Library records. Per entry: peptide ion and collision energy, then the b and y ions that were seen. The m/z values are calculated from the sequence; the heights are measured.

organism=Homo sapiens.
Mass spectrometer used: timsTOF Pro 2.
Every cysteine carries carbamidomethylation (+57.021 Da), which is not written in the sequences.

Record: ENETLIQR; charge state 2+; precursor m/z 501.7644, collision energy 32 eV
303.178; 0.55 y2,
416.262; 0.18 y3,
529.346; 1.00 y4,
587.267; 0.25 b5,
630.393; 0.20 y5,
759.436; 0.35 y6,
873.479; 0.19 y7

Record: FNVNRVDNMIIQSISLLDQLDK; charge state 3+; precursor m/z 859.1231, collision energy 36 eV
262.140; 0.55 y2,
375.224; 0.39 y3,
475.230; 0.54 b4,
503.282; 0.39 y4,
545.759; 1.00 b9++,
602.301; 0.41 b10++,
618.309; 0.37 y5,
630.346; 0.50 y11++,
658.843; 0.71 b11++,
722.872; 0.58 b12++,
731.393; 0.64 y6,
766.388; 0.17 b13++,
844.477; 0.72 y7,
845.426; 0.41 b7,
931.509; 0.39 y8,
959.469; 0.41 b8,
1044.594; 0.44 y9,
1090.510; 0.17 b9,
1101.073; 0.48 b19++,
1131.626; 0.46 y10,
1203.594; 0.17 b10,
1259.684; 0.43 y11,
1316.678; 0.19 b11,
1372.768; 0.10 y12

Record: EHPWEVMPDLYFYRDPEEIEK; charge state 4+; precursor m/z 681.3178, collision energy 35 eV
267.109; 0.22 b2,
276.155; 0.23 y2,
364.162; 0.22 b3,
389.239; 0.23 y3,
518.282; 0.23 y4,
550.241; 0.30 b4,
589.788; 0.35 y9++,
647.325; 0.30 y5,
663.322; 0.32 y10++,
679.283; 0.83 b5,
699.313; 0.29 b11++,
744.377; 0.45 y6,
744.854; 0.35 y11++,
778.352; 0.87 b6,
801.396; 0.29 y12++,
858.909; 0.53 y13++,
859.404; 0.75 y7,
907.436; 1.00 y14++,
909.392; 0.45 b7,
932.430; 0.04 b14++,
972.956; 0.40 y15++,
1022.490; 0.24 y16++,
1121.472; 0.15 b9,
1178.569; 0.10 y9,
1234.556; 0.29 b10,
1397.620; 0.17 b11

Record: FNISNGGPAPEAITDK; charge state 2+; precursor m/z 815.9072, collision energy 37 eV
262.119; 0.69 b2,
262.140; 0.18 y2,
363.187; 0.21 y3,
375.203; 0.33 b3,
462.235; 0.28 b4,
476.271; 0.27 y4,
547.309; 0.29 y5,
576.278; 0.20 b5,
633.299; 0.37 b6,
676.351; 0.17 y6,
690.321; 0.25 b7,
773.404; 1.00 y7,
787.373; 0.06 b8,
844.441; 0.14 y8,
858.410; 0.21 b9,
941.494; 0.38 y9,
998.515; 0.19 y10,
1055.537; 0.29 y11,
1084.506; 0.11 b11,
1155.543; 0.15 b12,
1169.580; 0.14 y12,
1256.612; 0.45 y13,
1268.627; 0.10 b13,
1369.675; 0.20 b14,
1369.696; 0.03 y14

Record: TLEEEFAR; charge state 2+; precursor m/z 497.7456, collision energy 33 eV
246.156; 0.41 y2,
393.224; 0.68 y3,
522.267; 0.79 y4,
651.310; 0.61 y5,
780.352; 1.00 y6

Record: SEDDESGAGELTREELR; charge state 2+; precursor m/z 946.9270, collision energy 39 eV
576.178; 0.43 b5,
702.389; 1.00 y5,
848.290; 0.83 b9,
916.521; 0.43 y7,
977.333; 0.56 b10

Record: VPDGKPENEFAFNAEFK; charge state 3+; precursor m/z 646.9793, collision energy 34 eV
294.181; 0.73 y2,
312.155; 0.48 b3,
423.224; 0.50 y3,
483.730; 0.97 b9++,
494.261; 0.34 y4,
497.272; 0.64 b5,
608.304; 0.32 y5,
666.317; 0.71 b12++,
721.833; 0.67 y12++,
723.338; 0.50 b13++,
723.367; 0.50 b7,
755.372; 1.00 y6,
814.391; 0.53 y14++,
826.409; 0.52 y7,
871.905; 0.76 y15++,
920.431; 0.85 y16++,
966.453; 0.29 b9,
973.478; 0.75 y8,
1102.520; 0.46 y9,
1216.563; 0.08 y10,
1442.659; 0.09 y12